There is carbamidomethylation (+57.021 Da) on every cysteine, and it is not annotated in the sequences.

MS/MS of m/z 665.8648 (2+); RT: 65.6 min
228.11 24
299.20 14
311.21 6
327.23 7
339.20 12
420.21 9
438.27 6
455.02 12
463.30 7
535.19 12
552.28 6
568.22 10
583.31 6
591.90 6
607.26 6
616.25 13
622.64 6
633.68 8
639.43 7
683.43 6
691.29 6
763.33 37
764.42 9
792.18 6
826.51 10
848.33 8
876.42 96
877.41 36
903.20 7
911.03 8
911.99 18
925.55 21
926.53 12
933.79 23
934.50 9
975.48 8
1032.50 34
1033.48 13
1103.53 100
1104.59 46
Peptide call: VQAGVLDIDSSVK
Match confidence: almost certain, 99%
Formula: C57H99N15O21; Monoisotopic mass: 1329.7140 Da; Error: +0.8 ppm; Matched intensity: 74%; Bonds covered: 9 of 12; Residues the ladder does not order: S10-K13
Peaks accounted for: y4 at 420.21; y5 at 535.19; y7 at 763.33; y8 at 876.42; y9 at 975.48; y10 at 1032.50; y11 at 1103.53; y11++ at 552.28; y12++ at 616.25; b2 at 228.11; b3 at 299.20; b5 at 455.02; b6 at 568.22; b7 at 683.43; y12-H2O++ at 607.26; b4-NH3 at 339.20; b5-NH3 at 438.27; y7 isotope at 764.42; y8 isotope at 877.41; y10 isotope at 1033.48; y11 isotope at 1104.59

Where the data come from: Digestion was done with trypsin. These are CID spectra acquired on LTQ Orbitrap Velos. Expect fragment mass errors of up to 0.5 m/z.